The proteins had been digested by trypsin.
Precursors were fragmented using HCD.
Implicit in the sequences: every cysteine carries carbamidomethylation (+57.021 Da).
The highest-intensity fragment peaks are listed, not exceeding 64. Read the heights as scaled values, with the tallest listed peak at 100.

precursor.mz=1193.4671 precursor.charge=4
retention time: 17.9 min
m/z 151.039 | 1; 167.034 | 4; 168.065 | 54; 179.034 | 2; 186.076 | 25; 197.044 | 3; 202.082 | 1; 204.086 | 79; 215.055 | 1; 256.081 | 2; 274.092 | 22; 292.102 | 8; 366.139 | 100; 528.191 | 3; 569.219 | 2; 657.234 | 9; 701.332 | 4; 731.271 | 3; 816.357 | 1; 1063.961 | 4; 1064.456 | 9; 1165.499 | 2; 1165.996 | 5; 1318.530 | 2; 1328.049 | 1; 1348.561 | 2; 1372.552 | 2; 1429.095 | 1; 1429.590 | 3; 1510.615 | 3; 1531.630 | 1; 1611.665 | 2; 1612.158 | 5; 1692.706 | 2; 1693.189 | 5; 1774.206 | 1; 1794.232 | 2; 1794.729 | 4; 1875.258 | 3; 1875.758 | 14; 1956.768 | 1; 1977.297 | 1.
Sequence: none found
Neutral mass: 4769.839 Da